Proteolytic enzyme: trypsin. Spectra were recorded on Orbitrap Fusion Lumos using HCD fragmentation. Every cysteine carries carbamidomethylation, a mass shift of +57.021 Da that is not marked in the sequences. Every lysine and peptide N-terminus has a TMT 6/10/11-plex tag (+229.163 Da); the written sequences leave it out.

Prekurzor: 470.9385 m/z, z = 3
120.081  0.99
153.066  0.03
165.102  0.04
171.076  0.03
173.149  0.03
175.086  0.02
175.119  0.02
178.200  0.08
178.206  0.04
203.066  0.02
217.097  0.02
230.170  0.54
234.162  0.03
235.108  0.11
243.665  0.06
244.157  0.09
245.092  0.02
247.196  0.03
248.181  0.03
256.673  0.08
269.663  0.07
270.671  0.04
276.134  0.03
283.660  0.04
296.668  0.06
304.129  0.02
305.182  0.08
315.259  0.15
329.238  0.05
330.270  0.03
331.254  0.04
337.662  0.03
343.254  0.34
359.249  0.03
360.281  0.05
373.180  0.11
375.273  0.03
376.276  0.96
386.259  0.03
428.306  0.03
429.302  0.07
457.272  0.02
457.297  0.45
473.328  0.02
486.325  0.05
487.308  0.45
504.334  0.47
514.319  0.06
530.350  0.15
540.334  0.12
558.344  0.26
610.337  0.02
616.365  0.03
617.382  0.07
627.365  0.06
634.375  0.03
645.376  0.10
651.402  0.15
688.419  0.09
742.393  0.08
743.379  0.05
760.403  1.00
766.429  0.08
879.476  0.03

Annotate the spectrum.
y1 376.276, y2 504.334, y3 651.402, y4 766.429, b1 343.254, b2 457.297, b3 558.344, b4 645.376, b5 760.403, y1-NH3 359.249, y2-H2O 486.325, y2-NH3 487.308, y2-NH3^2+ 244.157, y3-NH3 634.375, b3-H2O 540.334, b4-H2O 627.365, b5-H2O 742.393, b5-NH3 743.379, a1 315.259, a2 429.302, a3 530.350, a4 617.382, internal SD 203.066, internal FQ 276.134, imm F 120.081, intact tag 230.170

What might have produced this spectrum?
LNTSDFQK
Confidence: near certain, 99%
Other possibilities: -